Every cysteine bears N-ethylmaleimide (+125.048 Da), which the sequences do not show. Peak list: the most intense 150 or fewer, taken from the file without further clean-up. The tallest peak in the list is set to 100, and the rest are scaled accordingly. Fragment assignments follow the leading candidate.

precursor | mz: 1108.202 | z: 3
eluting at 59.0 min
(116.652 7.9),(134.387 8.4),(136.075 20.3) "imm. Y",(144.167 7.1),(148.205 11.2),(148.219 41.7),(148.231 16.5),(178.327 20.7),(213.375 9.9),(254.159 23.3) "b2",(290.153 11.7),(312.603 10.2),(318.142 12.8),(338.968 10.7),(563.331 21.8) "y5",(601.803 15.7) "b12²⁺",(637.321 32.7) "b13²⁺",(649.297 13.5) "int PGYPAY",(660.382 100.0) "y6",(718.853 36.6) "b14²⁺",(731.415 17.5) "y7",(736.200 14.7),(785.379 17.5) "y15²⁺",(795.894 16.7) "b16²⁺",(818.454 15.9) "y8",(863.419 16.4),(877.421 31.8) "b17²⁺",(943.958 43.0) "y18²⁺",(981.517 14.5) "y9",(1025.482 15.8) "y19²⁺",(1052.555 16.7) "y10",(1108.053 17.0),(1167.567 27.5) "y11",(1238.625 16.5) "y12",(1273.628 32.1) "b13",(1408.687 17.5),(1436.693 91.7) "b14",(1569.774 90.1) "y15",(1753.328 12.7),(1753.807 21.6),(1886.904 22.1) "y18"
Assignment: RPPPPPGPEGYGAYPGYPAYADAYSAPPPPPR
Match confidence: 90%
Chemical formula: C157H216N38O43; Intensity explained: 73%; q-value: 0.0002; Neutral mass: 3321.584 Da; Residues the ladder does not order: R1-P2, P3-G12, P15-G16, P18-Y20, P28-R32

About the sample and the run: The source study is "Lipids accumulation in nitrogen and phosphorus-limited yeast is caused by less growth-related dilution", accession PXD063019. Organisms in this study: Yarrowia lipolytica and Rhodotorula toruloides. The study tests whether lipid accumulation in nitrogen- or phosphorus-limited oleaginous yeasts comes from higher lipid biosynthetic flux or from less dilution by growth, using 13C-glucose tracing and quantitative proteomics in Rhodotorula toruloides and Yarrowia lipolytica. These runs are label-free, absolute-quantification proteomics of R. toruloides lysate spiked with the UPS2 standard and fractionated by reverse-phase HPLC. The sample: strain: IFO0880; material: cells; method: label-free data-dependent acquisition, Orbitrap Fusion Lumos. The digestion used trypsin. The technique used to fragment the peptides was HCD.